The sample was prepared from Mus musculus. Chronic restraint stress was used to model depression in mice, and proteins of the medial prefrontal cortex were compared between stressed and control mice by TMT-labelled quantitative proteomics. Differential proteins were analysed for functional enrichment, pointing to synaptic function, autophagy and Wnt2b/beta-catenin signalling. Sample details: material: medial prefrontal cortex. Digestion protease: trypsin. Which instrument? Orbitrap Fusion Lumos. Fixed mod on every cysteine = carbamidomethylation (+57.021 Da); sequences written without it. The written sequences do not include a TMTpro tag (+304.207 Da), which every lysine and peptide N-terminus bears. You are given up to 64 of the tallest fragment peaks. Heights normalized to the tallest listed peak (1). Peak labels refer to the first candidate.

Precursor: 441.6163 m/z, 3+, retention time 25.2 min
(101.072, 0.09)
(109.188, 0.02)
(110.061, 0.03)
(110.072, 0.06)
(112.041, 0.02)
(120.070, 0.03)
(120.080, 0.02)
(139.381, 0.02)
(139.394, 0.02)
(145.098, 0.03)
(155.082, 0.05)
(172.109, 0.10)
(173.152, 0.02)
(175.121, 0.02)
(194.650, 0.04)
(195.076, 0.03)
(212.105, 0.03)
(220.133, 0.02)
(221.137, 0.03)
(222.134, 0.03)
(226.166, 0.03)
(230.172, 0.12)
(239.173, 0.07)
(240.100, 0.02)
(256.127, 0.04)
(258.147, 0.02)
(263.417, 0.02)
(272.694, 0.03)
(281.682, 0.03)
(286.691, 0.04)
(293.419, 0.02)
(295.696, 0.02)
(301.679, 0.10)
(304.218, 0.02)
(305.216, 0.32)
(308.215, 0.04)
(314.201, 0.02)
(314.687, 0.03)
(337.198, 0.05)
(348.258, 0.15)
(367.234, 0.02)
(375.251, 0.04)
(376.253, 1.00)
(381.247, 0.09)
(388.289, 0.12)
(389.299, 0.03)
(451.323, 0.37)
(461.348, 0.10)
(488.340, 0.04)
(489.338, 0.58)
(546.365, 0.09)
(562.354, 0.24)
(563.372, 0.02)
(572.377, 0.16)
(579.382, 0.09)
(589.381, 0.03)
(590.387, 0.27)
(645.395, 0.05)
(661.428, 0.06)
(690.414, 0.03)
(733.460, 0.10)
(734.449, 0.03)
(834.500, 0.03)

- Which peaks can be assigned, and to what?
  451.323: y1 | 226.166: y1²⁺ | 733.460: y5 | 367.234: y5²⁺ | 834.500: y6 | 376.253: b1 | 489.338: b2 | 590.387: b3 | 661.428: b4 | 645.395: y4-NH3 | 572.377: b3-H2O | 348.258: a1 | 461.348: a2 | 155.082: int. PG | 212.105: int. PGG | 305.216: tag ion

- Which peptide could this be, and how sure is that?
  ALTAPGGK - highly likely